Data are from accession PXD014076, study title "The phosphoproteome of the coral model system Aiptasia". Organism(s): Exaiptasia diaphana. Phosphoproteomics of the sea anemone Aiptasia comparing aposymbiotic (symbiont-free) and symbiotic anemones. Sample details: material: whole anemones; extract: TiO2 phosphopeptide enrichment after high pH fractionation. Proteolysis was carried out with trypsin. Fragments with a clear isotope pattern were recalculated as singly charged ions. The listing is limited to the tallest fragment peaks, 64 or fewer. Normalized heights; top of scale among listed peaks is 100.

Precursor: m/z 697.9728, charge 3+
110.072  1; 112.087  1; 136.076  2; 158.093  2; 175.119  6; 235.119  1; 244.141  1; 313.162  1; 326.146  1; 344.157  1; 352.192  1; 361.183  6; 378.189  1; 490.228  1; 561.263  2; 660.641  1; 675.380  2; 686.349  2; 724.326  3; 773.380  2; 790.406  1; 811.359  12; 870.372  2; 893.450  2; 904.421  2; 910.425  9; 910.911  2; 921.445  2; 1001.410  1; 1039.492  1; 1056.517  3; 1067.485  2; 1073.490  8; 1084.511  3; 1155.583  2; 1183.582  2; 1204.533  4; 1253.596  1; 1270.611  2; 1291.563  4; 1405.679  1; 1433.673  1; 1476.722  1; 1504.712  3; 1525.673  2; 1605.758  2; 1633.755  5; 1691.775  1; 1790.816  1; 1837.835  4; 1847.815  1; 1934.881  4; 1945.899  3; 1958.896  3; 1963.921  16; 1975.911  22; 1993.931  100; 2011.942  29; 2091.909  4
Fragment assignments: 175.119 y1, 361.183 y3, 490.228 y4, 561.263 y5, 724.326 y6, 811.359 y7, 910.425 y8, 1073.490 y9, 1204.533 y10, 1291.563 y11, 1525.673 y13, 244.141 b2, 158.093 y1-NH3, 344.157 y3-NH3, 1837.835 y16-H3PO4, 313.162 b3-H3PO4, 352.192 b6-H3PO4^2, 790.406 b7-H3PO4, 870.372 b7-H2O, 921.445 b8-H3PO4, 1001.410 b8-H2O, 1084.511 b9-H3PO4, 1183.582 b10-H3PO4, 1270.611 b11-H3PO4, 1433.673 b12-H3PO4, 1504.712 b13-H3PO4, 1633.755 b14-H3PO4, 2091.909 precursor, 110.072 H immonium, 112.087 R-NH3 immonium, 136.076 Y immonium
Best hit: RSS(+79.97)RPHSMYVSYAEGER
Reliability: very likely
Next best: RS(+79.97)SRPHSMYVSYAEGER, long shot
Positional isomers that this scan does not fully resolve.
Modified residues: phosphorylation on S3; Monoisotopic mass: 2090.8993 Da; Explained intensity: 32%; Bond coverage: 12 of 16; Residues whose order the peaks leave open: R1-S2, S3-R4, P5-H6, G15-E16